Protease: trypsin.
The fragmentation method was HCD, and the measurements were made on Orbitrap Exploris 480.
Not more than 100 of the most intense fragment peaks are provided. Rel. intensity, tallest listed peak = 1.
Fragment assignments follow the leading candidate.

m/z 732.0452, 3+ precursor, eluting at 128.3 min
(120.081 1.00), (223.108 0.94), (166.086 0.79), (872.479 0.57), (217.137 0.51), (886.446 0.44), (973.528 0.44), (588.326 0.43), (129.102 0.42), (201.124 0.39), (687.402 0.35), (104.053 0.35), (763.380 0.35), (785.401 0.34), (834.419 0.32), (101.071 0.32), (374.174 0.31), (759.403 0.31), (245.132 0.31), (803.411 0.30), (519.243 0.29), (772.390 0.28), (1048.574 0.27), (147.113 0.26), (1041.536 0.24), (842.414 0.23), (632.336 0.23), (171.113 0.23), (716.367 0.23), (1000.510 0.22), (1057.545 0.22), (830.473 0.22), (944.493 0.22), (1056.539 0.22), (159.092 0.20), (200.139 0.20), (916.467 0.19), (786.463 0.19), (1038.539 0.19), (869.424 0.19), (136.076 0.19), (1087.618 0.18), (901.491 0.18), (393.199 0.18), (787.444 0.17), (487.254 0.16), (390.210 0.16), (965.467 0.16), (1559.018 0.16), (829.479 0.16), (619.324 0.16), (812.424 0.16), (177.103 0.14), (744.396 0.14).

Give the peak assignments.
166.086: y1 +F | 223.108: y2 +G | 1041.536: y10 | 245.132: b2 +ML | 374.174: b3 +E | 487.254: b4 +L | 772.390: b7 +EGV | 1056.539: b10 +NLG | 217.137: a2 | 744.396: a7 | 619.324: PPPAQQ internal | 101.071: immonium Q | 104.053: immonium M | 120.081: immonium F | 1057.545: b10 isotope

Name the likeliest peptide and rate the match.
MLELEGVNLGPPPPAQQSLGF
Match probability: 99%